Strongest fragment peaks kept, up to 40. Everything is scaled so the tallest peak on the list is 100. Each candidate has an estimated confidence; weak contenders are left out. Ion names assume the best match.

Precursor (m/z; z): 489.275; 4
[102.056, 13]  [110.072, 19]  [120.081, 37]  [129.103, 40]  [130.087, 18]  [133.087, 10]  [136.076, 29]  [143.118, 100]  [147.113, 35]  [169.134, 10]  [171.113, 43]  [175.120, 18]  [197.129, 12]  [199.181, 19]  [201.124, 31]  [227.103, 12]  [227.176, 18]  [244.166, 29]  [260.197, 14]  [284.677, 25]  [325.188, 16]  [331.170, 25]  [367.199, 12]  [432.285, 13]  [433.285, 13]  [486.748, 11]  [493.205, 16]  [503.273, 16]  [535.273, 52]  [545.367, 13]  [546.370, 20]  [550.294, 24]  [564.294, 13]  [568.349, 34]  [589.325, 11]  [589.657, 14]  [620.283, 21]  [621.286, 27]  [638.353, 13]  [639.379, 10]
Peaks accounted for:
129.103: a1
120.081: imm. F
147.113: y1
244.166: y4++
130.087: y1-NH3
589.325: b5
Ranking: {"[Carbamidomethyl]-VLAFTAVGDGPPSPTIQVK": "20%", "VAPEEHPVLLTEAPLNPK": "15%", "VAPDEHPILLTEAPLNPK": "10%"}
Precursor neutral mass: 1953.071 Da

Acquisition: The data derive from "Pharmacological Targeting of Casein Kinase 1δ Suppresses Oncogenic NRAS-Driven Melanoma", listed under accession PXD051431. The sample material stems from Homo sapiens. Cleavage enzyme: trypsin. Mass spectrometer Q Exactive, fragmentation HCD.